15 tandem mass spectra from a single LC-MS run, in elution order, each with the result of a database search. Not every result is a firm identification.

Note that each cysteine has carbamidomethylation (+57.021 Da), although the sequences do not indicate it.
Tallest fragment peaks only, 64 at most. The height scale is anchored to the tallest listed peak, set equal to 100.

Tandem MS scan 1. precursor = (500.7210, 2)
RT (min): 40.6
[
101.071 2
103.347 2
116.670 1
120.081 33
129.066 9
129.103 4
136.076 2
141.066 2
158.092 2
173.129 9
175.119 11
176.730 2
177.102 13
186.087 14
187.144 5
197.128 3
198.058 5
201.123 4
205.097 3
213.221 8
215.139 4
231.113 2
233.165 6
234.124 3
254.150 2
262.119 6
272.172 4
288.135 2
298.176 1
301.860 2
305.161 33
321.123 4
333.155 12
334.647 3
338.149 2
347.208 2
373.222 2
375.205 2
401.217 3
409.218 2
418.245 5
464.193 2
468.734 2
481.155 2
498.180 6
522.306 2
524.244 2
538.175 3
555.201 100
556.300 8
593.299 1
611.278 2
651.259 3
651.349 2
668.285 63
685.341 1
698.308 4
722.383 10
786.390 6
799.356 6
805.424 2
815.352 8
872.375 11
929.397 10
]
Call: AGGFMAGM[Oxidation]SR (probable, 90%) / AGGFM[Oxidation]AGMSR (outside chance, 10%)
Localization is not certain.
Modifications: oxidation on M8
Elemental formula: C40H65N13O13S2
Calculated monoisotopic mass: 999.4266 Da
Precursor error: +0.8 ppm
Neutral mass: 999.427 Da
What each peak is for the first candidate: [(101.071, "a2"), (120.081, "immonium F"), (129.066, "b2"), (158.092, "a3"), (175.119, "y1"), (186.087, "b3"), (262.119, "int(GGF)"), (305.161, "a4"), (333.155, "b4"), (334.647, "y6^2"), (464.193, "b5"), (651.259, "y6-NH3"), (668.285, "y6"), (815.352, "y7"), (872.375, "y8"), (929.397, "y9")]

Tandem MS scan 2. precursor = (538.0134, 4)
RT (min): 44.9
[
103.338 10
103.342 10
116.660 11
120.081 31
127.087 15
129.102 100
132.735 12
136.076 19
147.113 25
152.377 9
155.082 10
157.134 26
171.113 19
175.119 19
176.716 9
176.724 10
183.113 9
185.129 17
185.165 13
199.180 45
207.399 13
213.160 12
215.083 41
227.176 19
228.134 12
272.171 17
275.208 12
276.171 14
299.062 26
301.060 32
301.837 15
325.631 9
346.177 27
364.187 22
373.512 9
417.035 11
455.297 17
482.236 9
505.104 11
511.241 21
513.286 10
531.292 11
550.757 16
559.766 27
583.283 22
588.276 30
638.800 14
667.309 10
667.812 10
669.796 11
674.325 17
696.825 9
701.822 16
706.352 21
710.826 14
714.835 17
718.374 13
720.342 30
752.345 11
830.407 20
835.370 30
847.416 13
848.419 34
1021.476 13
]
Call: no confident match
Neutral mass: 2148.024 Da

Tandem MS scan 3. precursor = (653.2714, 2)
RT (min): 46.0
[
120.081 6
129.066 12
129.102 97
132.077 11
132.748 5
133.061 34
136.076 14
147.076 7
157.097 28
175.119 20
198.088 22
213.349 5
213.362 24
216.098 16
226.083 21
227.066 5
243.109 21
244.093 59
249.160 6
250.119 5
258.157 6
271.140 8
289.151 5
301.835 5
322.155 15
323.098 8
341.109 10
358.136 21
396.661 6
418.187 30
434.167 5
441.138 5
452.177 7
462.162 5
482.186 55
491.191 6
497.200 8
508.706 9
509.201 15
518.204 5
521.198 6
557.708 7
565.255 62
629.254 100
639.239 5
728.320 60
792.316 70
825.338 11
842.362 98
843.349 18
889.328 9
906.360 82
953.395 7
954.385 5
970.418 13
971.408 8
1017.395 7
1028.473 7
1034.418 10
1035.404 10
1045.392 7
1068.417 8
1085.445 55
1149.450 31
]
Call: GVNQ[Deamidated]NYFCM[Oxidation]R (favoured, 75%) / GVN[Deamidated]QNYFCM[Oxidation]R (outside chance, 20%)
Localization is not certain.
Neutral mass: 1304.528 Da
What each peak is for the first candidate: [(120.081, "immonium F"), (129.102, "a2"), (136.076, "immonium Y"), (157.097, "b2"), (175.119, "y1"), (216.098, "int(NQ[Deamidated]-CO)"), (244.093, "int(NQ[Deamidated])"), (258.157, "y2-CH4SO"), (271.140, "b3"), (322.155, "y2"), (358.136, "int(NQ[Deamidated]N)"), (396.661, "y5^2"), (418.187, "y3-CH4SO"), (482.186, "y3"), (497.200, "b5-NH3"), (518.204, "y7^2"), (521.198, "int(NQ[Deamidated]NY)"), (565.255, "y4-CH4SO"), (629.254, "y4"), (728.320, "y5-CH4SO"), (792.316, "y5"), (842.362, "y6-CH4SO"), (889.328, "y6-NH3"), (906.360, "y6"), (971.408, "y7-CH4SO"), (1035.404, "y7"), (1085.445, "y8-CH4SO"), (1149.450, "y8")]

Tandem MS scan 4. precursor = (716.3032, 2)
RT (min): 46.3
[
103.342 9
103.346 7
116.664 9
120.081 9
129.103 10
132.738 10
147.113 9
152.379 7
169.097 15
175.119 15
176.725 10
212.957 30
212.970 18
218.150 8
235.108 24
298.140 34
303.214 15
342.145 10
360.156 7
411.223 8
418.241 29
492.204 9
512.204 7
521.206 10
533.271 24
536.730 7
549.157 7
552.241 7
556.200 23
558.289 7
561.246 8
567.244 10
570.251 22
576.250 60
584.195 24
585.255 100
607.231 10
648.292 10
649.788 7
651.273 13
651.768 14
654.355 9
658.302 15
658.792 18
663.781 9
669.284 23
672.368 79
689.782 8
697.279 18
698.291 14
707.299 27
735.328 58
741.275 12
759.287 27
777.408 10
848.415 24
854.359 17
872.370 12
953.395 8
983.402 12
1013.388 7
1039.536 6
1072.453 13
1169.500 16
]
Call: DFPAEISDDDRK and an aluminium ion in place of three protons (+23.958 Da), position not fixed by the fragments (probable, 90%)
Neutral mass: 1430.592 Da
What each peak is: [(120.081, "immonium F"), (129.103, "y1-H2O"), (147.113, "y1"), (169.097, "int(PA)"), (235.108, "a2"), (303.214, "y2"), (342.145, "b3-H2O"), (360.156, "b3"), (418.241, "y3"), (492.204, "y8-H2O^2"), (533.271, "y4"), (536.730, "y9^2"), (556.200, "a5"), (576.250, "y10-H2O^2"), (584.195, "b5"), (585.255, "y10^2"), (648.292, "y5"), (649.788, "y11-H2O^2"), (658.792, "y11^2"), (669.284, "a6"), (697.279, "b6"), (707.299, "p-H2O^2"), (735.328, "y6"), (848.415, "y7"), (983.402, "y8-H2O"), (1072.453, "y9"), (1169.500, "y10")]

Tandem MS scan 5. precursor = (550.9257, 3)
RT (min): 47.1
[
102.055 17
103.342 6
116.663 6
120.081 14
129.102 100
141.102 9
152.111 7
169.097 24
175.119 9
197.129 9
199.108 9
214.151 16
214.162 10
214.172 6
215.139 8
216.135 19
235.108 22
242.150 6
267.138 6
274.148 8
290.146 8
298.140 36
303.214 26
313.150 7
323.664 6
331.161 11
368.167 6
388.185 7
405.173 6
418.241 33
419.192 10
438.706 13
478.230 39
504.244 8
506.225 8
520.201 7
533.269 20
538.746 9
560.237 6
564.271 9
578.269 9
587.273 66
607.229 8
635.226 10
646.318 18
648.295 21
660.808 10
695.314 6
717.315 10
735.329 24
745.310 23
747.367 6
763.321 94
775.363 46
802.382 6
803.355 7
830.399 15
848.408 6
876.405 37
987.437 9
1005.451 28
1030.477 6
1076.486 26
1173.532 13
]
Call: SKDFPAEIS[Formyl]DDDRK (probable, 85%)
Modifications: formylation on S9
Elemental formula: C69H107N19O28
Calculated monoisotopic mass: 1649.7533 Da
Precursor error: +1.2 ppm
Neutral mass: 1649.755 Da
What each peak is: [(102.055, "immonium E"), (120.081, "immonium F"), (129.102, "y1-H2O"), (141.102, "int(PA-CO)"), (152.111, "y2^2"), (169.097, "int(PA)"), (199.108, "b2-NH3"), (216.135, "b2"), (267.138, "y4^2"), (298.140, "int(PAE)"), (303.214, "y2"), (313.150, "b3-H2O"), (323.664, "b6^2"), (331.161, "b3"), (388.185, "b7^2"), (418.241, "y3"), (438.706, "y7^2"), (478.230, "b4"), (533.269, "y4"), (538.746, "y9^2"), (578.269, "y10-H2O^2"), (587.273, "y10^2"), (646.318, "b6"), (648.295, "y5"), (660.808, "y11^2"), (745.310, "y6-H2O"), (747.367, "a7"), (763.321, "y6"), (775.363, "b7"), (876.405, "y7"), (987.437, "y8-H2O"), (1005.451, "y8"), (1076.486, "y9"), (1173.532, "y10")]

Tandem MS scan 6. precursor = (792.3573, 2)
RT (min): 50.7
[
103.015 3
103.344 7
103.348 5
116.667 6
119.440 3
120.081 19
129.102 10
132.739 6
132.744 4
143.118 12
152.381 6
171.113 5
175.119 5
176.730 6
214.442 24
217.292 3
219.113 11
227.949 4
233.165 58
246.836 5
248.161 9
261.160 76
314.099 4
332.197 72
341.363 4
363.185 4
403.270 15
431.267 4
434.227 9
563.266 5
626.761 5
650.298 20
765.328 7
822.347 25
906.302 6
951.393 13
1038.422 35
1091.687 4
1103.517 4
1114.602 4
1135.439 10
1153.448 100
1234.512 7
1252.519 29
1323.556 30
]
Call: LFAVN[Deamidated]SEGDSEADTK (secure, 99%)
Modifications: deamidation on N5
Elemental formula: C66H102N16O29
Calculated monoisotopic mass: 1582.6999 Da
Precursor error: +0.1 ppm
Neutral mass: 1582.700 Da
What each peak is: [(120.081, "immonium F"), (129.102, "y1-H2O"), (143.118, "int(AV-CO)"), (171.113, "int(AV)"), (219.113, "int(FA)"), (233.165, "a2"), (248.161, "y2"), (261.160, "b2"), (332.197, "b3"), (363.185, "y3"), (403.270, "a4"), (431.267, "b4"), (434.227, "y4"), (563.266, "y5"), (626.761, "y12^2"), (650.298, "y6"), (765.328, "y7"), (822.347, "y8"), (951.393, "y9"), (1038.422, "y10"), (1135.439, "y11-H2O"), (1153.448, "y11"), (1234.512, "y12-H2O"), (1252.519, "y12"), (1323.556, "y13")]

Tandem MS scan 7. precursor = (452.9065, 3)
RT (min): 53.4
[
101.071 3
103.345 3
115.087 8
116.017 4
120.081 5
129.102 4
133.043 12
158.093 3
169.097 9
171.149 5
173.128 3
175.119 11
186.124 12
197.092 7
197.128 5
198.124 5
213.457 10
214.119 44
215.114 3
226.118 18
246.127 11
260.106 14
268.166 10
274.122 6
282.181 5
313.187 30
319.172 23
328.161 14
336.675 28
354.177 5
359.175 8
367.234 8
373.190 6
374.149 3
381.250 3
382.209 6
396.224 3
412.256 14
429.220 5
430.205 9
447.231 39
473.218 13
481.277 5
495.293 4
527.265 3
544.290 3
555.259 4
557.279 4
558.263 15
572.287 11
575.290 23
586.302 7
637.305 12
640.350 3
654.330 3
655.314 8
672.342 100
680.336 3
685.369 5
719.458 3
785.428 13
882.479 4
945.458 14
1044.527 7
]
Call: VNVVCLPQQGSR (favoured, 75%)
Neutral mass: 1355.698 Da
What each peak is: [(101.071, "immonium Q"), (133.043, "immonium C(cam)"), (158.093, "y1-NH3"), (175.119, "y1"), (186.124, "a2"), (197.092, "b2-NH3"), (198.124, "int(PQ-CO)"), (214.119, "b2"), (215.114, "y4-H2O^2"), (226.118, "int(PQ)"), (246.127, "int(CL-CO)"), (260.106, "int(VC)"), (274.122, "int(CL)"), (313.187, "b3"), (319.172, "y3"), (328.161, "y6-NH3^2"), (336.675, "y6^2"), (354.177, "int(PQQ)"), (359.175, "int(VVC)"), (373.190, "int(VCL)"), (412.256, "b4"), (429.220, "y4-H2O"), (430.205, "y4-NH3"), (447.231, "y4"), (473.218, "int(NVVC)"), (544.290, "a5"), (555.259, "b5-NH3"), (557.279, "y5-H2O"), (558.263, "y5-NH3"), (572.287, "b5"), (575.290, "y5"), (654.330, "y6-H2O"), (655.314, "y6-NH3"), (672.342, "y6"), (685.369, "b6"), (785.428, "y7"), (945.458, "y8"), (1044.527, "y9")]

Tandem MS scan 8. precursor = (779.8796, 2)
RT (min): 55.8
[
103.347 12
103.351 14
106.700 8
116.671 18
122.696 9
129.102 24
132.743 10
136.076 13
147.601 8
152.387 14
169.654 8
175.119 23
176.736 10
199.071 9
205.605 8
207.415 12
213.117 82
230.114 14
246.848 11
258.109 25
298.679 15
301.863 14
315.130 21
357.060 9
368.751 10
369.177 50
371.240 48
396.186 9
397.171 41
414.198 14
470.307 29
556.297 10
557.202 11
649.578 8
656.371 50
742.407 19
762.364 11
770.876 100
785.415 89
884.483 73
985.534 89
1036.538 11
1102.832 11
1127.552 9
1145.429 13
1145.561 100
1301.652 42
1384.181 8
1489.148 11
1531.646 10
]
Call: unassigned
Neutral mass: 1557.745 Da

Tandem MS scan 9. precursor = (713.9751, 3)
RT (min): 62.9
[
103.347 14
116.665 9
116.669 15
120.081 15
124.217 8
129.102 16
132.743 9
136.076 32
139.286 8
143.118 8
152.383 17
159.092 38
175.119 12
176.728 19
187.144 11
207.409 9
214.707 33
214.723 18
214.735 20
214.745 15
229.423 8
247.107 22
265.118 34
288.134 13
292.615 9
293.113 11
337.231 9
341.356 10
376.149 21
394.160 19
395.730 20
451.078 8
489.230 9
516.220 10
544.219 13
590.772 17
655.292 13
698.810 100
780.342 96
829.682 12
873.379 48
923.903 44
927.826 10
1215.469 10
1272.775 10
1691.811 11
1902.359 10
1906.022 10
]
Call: EYTWYSECDDSRLTSAR with an M+1 precursor (secure, 99%)
Modifications: only the fixed ones
Elemental formula: C90H131N25O34S
Calculated monoisotopic mass: 2137.9011 Da
Neutral mass: 2138.903 Da (M+1 peak)
What each peak is: [(136.076, "immonium Y"), (159.092, "immonium W"), (175.119, "y1"), (265.118, "a2"), (288.134, "int(TW)"), (293.113, "b2"), (376.149, "b3-H2O"), (394.160, "b3"), (395.730, "y7^2"), (590.772, "y10^2"), (655.292, "y11^2"), (698.810, "y12^2"), (780.342, "y13^2"), (873.379, "y14^2"), (923.903, "y15^2")]

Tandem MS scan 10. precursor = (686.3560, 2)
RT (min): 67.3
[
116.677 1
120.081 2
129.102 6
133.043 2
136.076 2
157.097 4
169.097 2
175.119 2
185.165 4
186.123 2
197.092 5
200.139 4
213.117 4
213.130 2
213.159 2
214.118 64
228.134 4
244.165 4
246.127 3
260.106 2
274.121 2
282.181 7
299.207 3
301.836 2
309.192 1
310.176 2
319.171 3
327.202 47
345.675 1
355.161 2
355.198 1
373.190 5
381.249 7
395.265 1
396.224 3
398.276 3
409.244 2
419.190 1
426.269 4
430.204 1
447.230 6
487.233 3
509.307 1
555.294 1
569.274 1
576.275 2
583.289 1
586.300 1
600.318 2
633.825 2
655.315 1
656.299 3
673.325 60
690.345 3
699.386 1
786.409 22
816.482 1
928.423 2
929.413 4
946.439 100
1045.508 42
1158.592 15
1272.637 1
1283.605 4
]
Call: VNLVCLPQ[Deamidated]QGSR (secure, 98%)
Modifications: deamidation on Q8
Elemental formula: C57H98N18O19S
Calculated monoisotopic mass: 1370.6976 Da
Precursor error: -0.1 ppm
Neutral mass: 1370.697 Da
What each peak is: [(133.043, "immonium C(cam)"), (175.119, "y1"), (185.165, "int(LV-CO)"), (186.123, "a2"), (197.092, "b2-NH3"), (200.139, "int(NL-CO)"), (213.159, "int(LV)"), (214.118, "b2"), (228.134, "int(NL)"), (246.127, "int(CL-CO)"), (260.106, "int(VC)"), (274.121, "int(CL)"), (299.207, "a3"), (309.192, "b3-H2O"), (310.176, "b3-NH3"), (319.171, "y3"), (327.202, "b3"), (355.161, "int(PQ[Deamidated]Q)"), (373.190, "int(LVC)"), (398.276, "a4"), (409.244, "b4-NH3"), (426.269, "b4"), (430.204, "y4-NH3"), (447.230, "y4"), (487.233, "int(NLVC)"), (569.274, "b5-NH3"), (576.275, "y5"), (586.300, "b5"), (655.315, "y6-H2O"), (656.299, "y6-NH3"), (673.325, "y6"), (699.386, "b6"), (786.409, "y7"), (928.423, "y8-H2O"), (929.413, "y8-NH3"), (946.439, "y8"), (1045.508, "y9"), (1158.592, "y10"), (1272.637, "y11")]

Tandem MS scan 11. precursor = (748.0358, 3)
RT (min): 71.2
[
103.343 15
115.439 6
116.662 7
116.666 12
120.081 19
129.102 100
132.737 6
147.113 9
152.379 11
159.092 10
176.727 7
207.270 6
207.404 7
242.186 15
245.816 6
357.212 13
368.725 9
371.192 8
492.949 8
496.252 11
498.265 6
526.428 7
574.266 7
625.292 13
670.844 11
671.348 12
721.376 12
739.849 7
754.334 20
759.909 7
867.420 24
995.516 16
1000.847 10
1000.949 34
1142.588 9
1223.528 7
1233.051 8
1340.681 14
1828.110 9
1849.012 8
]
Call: LKDVN[Deamidated]DDTPTFKLEEYSAR (probable, 90%)
Modifications: deamidation on N5
Elemental formula: C98H152N24O36
Calculated monoisotopic mass: 2241.0801 Da
Precursor error: +2.4 ppm
Neutral mass: 2241.086 Da
What each peak is: [(120.081, "immonium F"), (242.186, "b2"), (357.212, "b3"), (496.252, "y4"), (498.265, "y8^2"), (625.292, "y5"), (670.844, "y11^2"), (671.348, "y11^2 M+1"), (721.376, "y12^2"), (754.334, "y6"), (867.420, "y7"), (995.516, "y8"), (1000.949, "y17^2"), (1142.588, "y9"), (1340.681, "y11")]

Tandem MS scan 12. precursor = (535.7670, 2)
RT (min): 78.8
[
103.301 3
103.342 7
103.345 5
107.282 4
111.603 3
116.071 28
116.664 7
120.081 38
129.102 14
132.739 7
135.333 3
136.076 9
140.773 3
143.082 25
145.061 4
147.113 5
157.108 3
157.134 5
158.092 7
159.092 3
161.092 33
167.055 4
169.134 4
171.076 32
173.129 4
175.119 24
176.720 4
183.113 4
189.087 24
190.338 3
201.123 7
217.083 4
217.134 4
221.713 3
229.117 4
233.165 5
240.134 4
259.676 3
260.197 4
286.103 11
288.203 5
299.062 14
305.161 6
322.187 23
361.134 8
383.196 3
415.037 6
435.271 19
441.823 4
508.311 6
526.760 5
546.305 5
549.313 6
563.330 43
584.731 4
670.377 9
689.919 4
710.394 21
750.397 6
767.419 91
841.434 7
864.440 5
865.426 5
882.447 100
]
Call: STDGFQIFR (secure, 99%)
Modifications: none
Elemental formula: C48H71N13O15
Calculated monoisotopic mass: 1069.5193 Da
Precursor error: +0.2 ppm
Neutral mass: 1069.519 Da
What each peak is: [(120.081, "immonium F"), (157.108, "y1-H2O"), (158.092, "y1-NH3"), (161.092, "a2"), (171.076, "b2-H2O"), (175.119, "y1"), (189.087, "b2"), (217.083, "int(TD)"), (286.103, "b3-H2O"), (305.161, "y2-NH3"), (322.187, "y2"), (361.134, "b4"), (435.271, "y3"), (526.760, "p-H2O^2"), (546.305, "y4-NH3"), (563.330, "y4"), (710.394, "y5"), (750.397, "y6-NH3"), (767.419, "y6"), (864.440, "y7-H2O"), (865.426, "y7-NH3"), (882.447, "y7")]

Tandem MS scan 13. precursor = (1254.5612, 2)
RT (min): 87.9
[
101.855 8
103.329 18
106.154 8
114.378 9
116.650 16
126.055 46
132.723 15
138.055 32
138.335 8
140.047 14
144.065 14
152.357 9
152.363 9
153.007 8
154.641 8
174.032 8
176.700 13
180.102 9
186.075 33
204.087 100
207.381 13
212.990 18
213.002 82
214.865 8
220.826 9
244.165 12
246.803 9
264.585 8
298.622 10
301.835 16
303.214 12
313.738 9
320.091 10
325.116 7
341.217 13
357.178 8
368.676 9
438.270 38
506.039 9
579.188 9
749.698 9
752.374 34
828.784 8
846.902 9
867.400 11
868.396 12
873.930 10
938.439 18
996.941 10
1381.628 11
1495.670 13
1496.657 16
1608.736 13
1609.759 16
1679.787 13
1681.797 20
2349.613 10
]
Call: GSSYM[Oxidation]GDIALDDLDVADGPCPPPK with an M+2 precursor (probable, 90%)
Modifications: oxidation on M5
Elemental formula: C106H164N26O40S2
Calculated monoisotopic mass: 2505.1040 Da
Neutral mass: 2507.108 Da (M+2 peak)
What each peak is: [(244.165, "y2"), (341.217, "y3"), (438.270, "y4"), (752.374, "y7"), (867.400, "y8"), (938.439, "y9"), (1495.670, "y14"), (1679.787, "y16")]

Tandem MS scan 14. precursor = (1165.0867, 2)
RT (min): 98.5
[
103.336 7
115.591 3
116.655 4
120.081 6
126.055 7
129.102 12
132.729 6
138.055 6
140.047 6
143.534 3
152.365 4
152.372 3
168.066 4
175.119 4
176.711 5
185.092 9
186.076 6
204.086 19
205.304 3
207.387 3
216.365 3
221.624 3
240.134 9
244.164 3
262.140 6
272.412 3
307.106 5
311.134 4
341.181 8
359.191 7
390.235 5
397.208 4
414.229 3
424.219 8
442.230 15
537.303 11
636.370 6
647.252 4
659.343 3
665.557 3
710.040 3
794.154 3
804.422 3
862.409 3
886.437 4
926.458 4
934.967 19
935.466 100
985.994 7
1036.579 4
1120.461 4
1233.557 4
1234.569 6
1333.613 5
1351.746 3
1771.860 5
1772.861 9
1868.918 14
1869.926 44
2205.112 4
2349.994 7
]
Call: GSLTTPPCYESVTWIVFKDK with an M+1 precursor (probable, 90%)
Modifications: only the fixed ones
Elemental formula: C107H162N24O32S
Calculated monoisotopic mass: 2327.1508 Da
Neutral mass: 2328.159 Da (M+1 peak)
What each peak is: [(120.081, "immonium F"), (129.102, "y1-H2O"), (240.134, "b3-H2O"), (262.140, "y2"), (341.181, "b4-H2O"), (359.191, "b4"), (390.235, "y3"), (397.208, "int(TTPP)"), (442.230, "b5-H2O"), (537.303, "y4"), (636.370, "y5"), (647.252, "int(PPCYE)"), (886.437, "y14^2"), (926.458, "y15-NH3^2"), (934.967, "y15^2"), (935.466, "y15^2 M+1"), (1036.579, "y8"), (1771.860, "y14"), (1772.861, "y14 M+1"), (1868.918, "y15"), (1869.926, "y15 M+1")]

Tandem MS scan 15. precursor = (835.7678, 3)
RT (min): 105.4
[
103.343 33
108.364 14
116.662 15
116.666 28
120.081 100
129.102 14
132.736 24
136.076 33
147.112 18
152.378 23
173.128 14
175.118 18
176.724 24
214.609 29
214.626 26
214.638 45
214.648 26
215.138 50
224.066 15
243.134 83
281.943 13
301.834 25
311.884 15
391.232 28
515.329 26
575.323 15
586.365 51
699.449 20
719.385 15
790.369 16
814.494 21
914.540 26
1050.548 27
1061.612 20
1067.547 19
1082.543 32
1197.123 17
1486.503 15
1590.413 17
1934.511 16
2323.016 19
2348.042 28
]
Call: ELVPPPVSM[Oxidation]SNEFFTNIALQVR with an M+1 precursor (favoured, 70%) / ELVP[Oxidation]PPVSMSNEFFTNIALQVR with an M+1 precursor (outside chance, 5%) / ELVPP[Oxidation]PVSMSNEFFTNIALQVR with an M+1 precursor (outside chance, 5%) / ELVPPP[Oxidation]VSMSNEFFTNIALQVR with an M+1 precursor (outside chance, 5%)
Localization is not certain.
Neutral mass: 2504.282 Da (M+1 peak)
What each peak is for the first candidate: [(120.081, "immonium F"), (175.118, "y1"), (215.138, "a2"), (243.134, "b2"), (391.232, "int(VPPP)"), (515.329, "y4"), (586.365, "y5"), (699.449, "y6"), (914.540, "y8"), (1061.612, "y9")]

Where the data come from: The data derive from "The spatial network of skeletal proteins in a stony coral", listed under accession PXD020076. Sample from Stylophora pistillata. Sample details: material: skeleton (cleaned skeletal powder); treatment: BS3 cross-linking; extract: EDTA-soluble skeletal organic matrix. Proteins were subjected to digestion with trypsin. These spectra were measured on Q Exactive HF.